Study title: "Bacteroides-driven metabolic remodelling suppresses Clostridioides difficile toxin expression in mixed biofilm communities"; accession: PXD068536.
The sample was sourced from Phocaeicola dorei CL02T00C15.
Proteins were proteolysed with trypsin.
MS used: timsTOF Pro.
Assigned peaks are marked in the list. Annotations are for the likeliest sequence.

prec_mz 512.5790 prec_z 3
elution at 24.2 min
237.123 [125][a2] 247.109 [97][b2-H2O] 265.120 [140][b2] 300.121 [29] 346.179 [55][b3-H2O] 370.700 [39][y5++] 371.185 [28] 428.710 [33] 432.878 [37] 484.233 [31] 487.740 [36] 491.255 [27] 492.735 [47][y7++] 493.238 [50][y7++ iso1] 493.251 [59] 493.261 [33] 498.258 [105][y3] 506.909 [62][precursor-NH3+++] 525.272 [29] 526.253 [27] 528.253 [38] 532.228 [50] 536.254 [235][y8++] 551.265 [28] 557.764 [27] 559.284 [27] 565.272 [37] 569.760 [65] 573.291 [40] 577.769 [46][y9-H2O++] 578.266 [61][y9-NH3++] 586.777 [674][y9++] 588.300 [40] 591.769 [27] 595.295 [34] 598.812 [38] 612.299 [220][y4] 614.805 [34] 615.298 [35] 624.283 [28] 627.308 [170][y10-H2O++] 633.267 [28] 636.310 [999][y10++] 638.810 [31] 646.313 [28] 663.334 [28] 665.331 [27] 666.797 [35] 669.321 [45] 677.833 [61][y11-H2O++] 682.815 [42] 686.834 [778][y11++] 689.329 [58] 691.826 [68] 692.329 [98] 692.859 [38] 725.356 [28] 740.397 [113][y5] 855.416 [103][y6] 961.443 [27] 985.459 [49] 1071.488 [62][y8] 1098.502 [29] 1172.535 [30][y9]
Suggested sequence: YTVTSEDKNWHR
Probability correct: 99%
Molecular formula: C67H98N20O22; Mass error: -0.8 ppm; Explained intensity: 73%; Observed mass: 1534.715 Da; Residues whose order the peaks leave open: W10-R12